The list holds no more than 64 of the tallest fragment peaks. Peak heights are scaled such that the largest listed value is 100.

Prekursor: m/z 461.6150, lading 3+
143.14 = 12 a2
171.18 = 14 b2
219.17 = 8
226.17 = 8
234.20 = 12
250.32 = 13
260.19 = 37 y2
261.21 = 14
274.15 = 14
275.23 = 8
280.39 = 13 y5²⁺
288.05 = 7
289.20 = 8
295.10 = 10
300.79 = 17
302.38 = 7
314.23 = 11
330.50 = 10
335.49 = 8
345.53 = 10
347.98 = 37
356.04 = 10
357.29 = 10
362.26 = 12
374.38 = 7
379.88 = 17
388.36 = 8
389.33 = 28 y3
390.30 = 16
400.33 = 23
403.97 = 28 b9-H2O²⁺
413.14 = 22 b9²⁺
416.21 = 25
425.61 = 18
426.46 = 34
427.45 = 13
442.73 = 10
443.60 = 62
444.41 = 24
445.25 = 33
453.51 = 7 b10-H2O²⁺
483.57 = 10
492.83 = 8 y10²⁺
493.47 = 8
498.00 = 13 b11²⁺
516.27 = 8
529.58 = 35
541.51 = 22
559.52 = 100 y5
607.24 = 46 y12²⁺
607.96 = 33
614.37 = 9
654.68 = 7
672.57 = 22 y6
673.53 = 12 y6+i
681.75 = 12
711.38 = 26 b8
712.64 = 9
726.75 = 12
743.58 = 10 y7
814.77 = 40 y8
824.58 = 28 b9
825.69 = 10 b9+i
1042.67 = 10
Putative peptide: GIDLAVAAIVAELK (almost certain, 99%)
Formula: C63H111N15O19; Error: +3.7 ppm; Bonds covered: 8 of 13; Observed mass: 1381.823 Da

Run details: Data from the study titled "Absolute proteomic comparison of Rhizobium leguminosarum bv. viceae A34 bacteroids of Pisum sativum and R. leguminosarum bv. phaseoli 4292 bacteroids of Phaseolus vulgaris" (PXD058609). Sample details: material: root nodule bacteroids. Cleavage enzyme: trypsin. The mass spectrometer used was LTQ Orbitrap, with CID as the fragmentation method. Fragments were measured at unit resolution, so match them within 0.5 m/z.